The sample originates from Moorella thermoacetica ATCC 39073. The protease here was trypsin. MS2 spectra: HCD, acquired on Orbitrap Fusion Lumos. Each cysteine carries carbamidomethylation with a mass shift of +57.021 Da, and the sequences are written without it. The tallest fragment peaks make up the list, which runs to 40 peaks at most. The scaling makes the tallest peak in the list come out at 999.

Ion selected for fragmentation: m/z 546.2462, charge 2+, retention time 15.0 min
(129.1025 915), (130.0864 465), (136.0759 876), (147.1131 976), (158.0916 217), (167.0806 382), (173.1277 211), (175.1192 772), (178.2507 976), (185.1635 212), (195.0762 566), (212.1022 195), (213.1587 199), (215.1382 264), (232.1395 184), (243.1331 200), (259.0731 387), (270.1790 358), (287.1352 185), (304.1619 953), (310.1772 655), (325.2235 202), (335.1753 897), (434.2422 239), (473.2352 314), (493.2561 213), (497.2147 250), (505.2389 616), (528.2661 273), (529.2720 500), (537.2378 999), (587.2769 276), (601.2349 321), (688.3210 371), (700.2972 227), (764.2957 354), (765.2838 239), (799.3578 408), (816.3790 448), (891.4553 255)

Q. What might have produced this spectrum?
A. QM(ox)QTNYYK (99%)

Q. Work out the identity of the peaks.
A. 129.1025 (y1-H2O); 130.0864 (y1-NH3); 136.0759 (Y immonium); 147.1131 (y1); 212.1022 (b2-CH4SO); 259.0731 (b2-NH3); 310.1772 (y2); 473.2352 (y3); 537.2378 (precursor-H2O^2+); 587.2769 (y4); 601.2349 (b5-H2O); 688.3210 (y5); 764.2957 (b6-H2O); 765.2838 (b6-NH3); 799.3578 (y6-NH3); 816.3790 (y6)